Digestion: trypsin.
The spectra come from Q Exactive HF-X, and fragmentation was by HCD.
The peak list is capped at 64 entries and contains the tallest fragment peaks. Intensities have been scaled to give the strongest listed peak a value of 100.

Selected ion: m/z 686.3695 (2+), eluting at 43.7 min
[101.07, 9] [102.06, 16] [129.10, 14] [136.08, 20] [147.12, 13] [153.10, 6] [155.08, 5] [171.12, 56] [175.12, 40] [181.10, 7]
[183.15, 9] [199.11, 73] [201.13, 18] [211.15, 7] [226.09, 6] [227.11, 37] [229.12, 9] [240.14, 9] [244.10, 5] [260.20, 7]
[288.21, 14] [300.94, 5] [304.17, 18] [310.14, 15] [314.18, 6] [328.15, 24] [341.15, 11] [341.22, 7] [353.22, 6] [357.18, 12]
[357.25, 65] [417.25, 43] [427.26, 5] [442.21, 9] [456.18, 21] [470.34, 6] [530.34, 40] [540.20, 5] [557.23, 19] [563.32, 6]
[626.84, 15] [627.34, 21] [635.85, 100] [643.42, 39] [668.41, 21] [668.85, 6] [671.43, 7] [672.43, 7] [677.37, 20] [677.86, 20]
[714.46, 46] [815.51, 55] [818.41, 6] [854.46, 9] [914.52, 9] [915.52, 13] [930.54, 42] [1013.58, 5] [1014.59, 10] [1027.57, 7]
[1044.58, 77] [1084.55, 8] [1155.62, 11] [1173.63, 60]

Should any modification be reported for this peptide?
Negative.

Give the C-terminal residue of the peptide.
R, that is, arginine.

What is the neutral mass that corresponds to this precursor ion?
The neutral mass is 1370.724 Da, from (m/z − 1.00728) × 2.

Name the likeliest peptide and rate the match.
1) TPENDTALIIER, probability 99%

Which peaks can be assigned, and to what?
102.06,imm E
171.12,a2
175.12,y1
181.10,b2-H2O
199.11,b2
226.09,int EN-H2O
227.11,int PE
244.10,int EN
304.17,y2
310.14,b3-H2O
328.15,b3
341.15,int PEN
417.25,y3
456.18,int PEND
530.34,y4
540.20,b5-NH3
557.23,b5
626.84,y11-H2O++
627.34,y11-NH3++
635.85,y11++
643.42,y5
677.37,p-H2O++
677.86,p-NH3++
714.46,y6
815.51,y7
930.54,y8
1027.57,y9-NH3
1044.58,y9
1155.62,y10-H2O
1173.63,y10

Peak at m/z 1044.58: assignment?
m/z 1044.58 represents y9, namely the last 9 residues (NDTALIIER), charge 1+.

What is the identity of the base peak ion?
m/z 635.85 is identified as y11++, representing the last 11 residues (PENDTALIIER), charge 2+.